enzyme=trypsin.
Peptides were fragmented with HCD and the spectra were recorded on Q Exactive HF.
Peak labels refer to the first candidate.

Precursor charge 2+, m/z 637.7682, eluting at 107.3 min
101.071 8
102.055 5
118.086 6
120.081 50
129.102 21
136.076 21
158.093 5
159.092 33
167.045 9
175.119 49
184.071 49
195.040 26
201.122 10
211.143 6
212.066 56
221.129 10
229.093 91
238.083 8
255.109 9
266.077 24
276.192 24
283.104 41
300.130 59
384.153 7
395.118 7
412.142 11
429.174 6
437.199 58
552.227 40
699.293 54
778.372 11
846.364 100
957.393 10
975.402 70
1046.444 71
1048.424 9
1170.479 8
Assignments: {"y1+": 175.12, "y3+": 437.20, "y4+": 552.23, "y5+": 699.29, "y6+": 846.36, "y7+": 975.40, "y8+": 1046.44, "b2+": 229.09, "b3+": 300.13, "b4+": 429.17, "y1-NH3+": 158.09, "y7-H2O+": 957.39, "b2-NH3+": 212.07, "b3-NH3+": 283.10, "b4-NH3+": 412.14, "immonium E": 102.06, "immonium F": 120.08}
ID: NNAEFFDMMR - confident
Mods: none; Calculated monoisotopic mass: 1273.5220 Da; Precursor mass error: -0.1 ppm; Explained intensity: 72%; Bonds covered: 7 of 9